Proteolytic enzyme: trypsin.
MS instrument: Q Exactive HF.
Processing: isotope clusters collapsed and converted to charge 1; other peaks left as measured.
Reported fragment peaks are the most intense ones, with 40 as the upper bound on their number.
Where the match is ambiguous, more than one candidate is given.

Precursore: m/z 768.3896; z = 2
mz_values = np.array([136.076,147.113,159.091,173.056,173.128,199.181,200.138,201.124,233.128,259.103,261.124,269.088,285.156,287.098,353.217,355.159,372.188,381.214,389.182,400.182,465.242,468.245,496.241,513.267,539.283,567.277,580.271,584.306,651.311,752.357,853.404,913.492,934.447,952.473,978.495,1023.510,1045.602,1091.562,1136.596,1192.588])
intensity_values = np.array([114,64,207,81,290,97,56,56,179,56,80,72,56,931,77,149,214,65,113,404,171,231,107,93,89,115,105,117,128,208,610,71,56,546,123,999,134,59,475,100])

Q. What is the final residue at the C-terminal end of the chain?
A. The residue is lysine (K).

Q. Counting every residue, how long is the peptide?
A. It contains 15 residues.

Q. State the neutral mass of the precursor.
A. The neutral mass is 1534.765 Da, from (m/z − 1.00728) × 2.

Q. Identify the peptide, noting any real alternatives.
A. DGNLLAVTTADNGFK
Confidence: near certain, 99%

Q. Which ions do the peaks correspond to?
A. 147.11 y1, 465.24 y4, 580.27 y5, 651.31 y6, 752.36 y7, 853.40 y8, 952.47 y9, 1023.51 y10, 1136.60 y11, 173.06 b2, 287.10 b3, 400.18 b4, 513.27 b5, 584.31 b6, 269.09 b3-H2O, 496.24 b5-NH3, 567.28 b6-NH3, 259.10 a3, 372.19 a4, 173.13 int. VT-CO, 201.12 int. VT, 285.16 int. GNL

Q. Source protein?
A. Topless-related protein 2 (TPR2, Q9LRZ0), residues 642 to 656; the same sequence is also encoded elsewhere (other genes: 5).

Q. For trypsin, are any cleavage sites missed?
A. Missed cleavages: none.

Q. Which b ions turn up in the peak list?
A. b2, b3, b4, b5 and b6.

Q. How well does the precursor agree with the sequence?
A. From the calculated m/z, 768.3886, an error of +1.2 ppm follows.